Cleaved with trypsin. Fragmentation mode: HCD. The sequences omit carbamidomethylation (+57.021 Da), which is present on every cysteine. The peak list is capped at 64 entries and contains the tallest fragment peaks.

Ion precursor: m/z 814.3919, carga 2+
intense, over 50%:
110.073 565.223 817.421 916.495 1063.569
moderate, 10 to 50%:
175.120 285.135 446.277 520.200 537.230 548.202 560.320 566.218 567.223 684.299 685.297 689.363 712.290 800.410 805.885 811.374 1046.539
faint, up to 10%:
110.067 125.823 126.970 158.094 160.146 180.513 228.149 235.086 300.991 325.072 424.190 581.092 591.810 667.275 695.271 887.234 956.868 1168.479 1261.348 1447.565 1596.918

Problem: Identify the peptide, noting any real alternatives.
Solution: {"(-17.03)-QAMNHFVQENGTLR": "high, 99%"}

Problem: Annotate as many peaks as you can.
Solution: y8 = 916.50, y9 = 1063.57, b5 = 565.22, y7 = 817.42, imm(H) = 110.07, a5 = 537.23, y5 = 560.32, y6 = 689.36, y1 = 175.12, b6 = 712.29, parent-NH3++ = 805.89, y4 = 446.28, internal HF = 285.14, a6 = 684.30, y9-NH3 = 1046.54, b5-NH3 = 548.20, b7 = 811.37, b6-NH3 = 695.27, y10-H2O++ = 591.81, y1-NH3 = 158.09

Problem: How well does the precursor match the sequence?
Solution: theoretical_mz=814.3859; error=+7.4 ppm.

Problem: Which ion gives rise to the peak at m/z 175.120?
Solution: The signal at m/z 175.120 is annotated y1: the last residue (R), charge 1+.

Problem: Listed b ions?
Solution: b5, b6 and b7.

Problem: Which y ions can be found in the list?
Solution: y1, y4, y5, y6, y7, y8 and y9.